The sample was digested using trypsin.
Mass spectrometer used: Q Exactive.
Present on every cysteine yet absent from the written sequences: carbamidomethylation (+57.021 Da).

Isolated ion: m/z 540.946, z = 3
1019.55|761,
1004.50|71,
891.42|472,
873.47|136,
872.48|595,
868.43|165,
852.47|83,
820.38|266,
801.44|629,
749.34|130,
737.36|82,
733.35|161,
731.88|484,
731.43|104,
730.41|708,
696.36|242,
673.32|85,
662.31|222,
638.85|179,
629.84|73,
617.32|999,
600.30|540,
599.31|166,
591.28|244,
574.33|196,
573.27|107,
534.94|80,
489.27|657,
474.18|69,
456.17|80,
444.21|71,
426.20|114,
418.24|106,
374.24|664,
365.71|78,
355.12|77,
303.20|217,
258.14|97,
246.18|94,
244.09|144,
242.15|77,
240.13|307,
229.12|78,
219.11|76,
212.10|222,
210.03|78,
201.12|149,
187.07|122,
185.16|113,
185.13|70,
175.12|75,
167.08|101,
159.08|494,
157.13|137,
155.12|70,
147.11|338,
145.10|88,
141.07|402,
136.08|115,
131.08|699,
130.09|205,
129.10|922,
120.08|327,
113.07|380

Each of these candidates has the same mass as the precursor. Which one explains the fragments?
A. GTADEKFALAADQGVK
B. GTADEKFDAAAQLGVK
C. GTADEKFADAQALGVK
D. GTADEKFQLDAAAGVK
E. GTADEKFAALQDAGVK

E, namely GTADEKFAALQDAGVK.

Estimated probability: 99%
Peak identities:
120.08  imm(F)
129.10  y1-H2O
130.09  y1-NH3
131.08  a2
141.07  b2-H2O
147.11  y1
157.13  internal AL-CO
159.08  b2
185.13  internal AL
187.07  internal AD
212.10  b3-H2O
219.11  internal FA
240.13  internal EK-H2O
242.15  internal LQ
244.09  internal QD
246.18  y2
258.14  internal EK
303.20  y3
365.71  y7++
374.24  y4
418.24  internal KFAA
444.21  internal ADEK
456.17  b5-H2O
474.18  b5
489.27  y5
534.94  prec-H2O+++
574.33  y11++
599.31  y6-H2O
600.30  y6-NH3
617.32  y6
629.84  y12-H2O++
638.85  y12++
696.36  y13++
730.41  y7
731.88  y14++
749.34  b7
801.44  y8
820.38  b8
872.48  y9
891.42  b9
1004.50  b10
1019.55  y10